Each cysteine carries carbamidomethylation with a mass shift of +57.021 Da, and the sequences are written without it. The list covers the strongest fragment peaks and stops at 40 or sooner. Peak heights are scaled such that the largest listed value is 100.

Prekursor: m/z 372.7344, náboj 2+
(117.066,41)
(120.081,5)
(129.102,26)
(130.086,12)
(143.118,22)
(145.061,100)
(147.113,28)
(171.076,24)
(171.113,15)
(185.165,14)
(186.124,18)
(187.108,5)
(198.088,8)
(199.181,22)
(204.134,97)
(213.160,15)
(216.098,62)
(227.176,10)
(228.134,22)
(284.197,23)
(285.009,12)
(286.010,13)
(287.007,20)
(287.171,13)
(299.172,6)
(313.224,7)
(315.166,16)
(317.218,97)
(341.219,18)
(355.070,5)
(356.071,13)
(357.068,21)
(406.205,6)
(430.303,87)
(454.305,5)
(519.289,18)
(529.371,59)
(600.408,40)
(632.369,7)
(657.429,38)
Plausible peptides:
1. SGAVILGK, probability 99%
Molecular formula: C33H61N9O10 | Precursor error: +0.1 ppm | Cleavages seen: 7 of 7 | Precursor neutral mass: 743.454 Da
Ion assignments: 117.066 -> a2 | 129.102 -> y1-H2O | 130.086 -> y1-NH3 | 143.118 -> AV-CO internal | 145.061 -> b2 | 147.113 -> y1 | 171.113 -> AV internal | 185.165 -> VI-CO internal | 186.124 -> y2-H2O | 187.108 -> y2-NH3 | 198.088 -> b3-H2O | 199.181 -> IL-CO internal | 204.134 -> y2 | 213.160 -> VI internal | 216.098 -> b3 | 227.176 -> IL internal | 228.134 -> GAV internal | 284.197 -> AVI internal | 287.171 -> a4 | 315.166 -> b4 | 317.218 -> y3 | 341.219 -> GAVI internal | 430.303 -> y4 | 529.371 -> y5 | 600.408 -> y6 | 657.429 -> y7

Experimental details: The biological source of the sample is Homo sapiens. Dissociation method: HCD.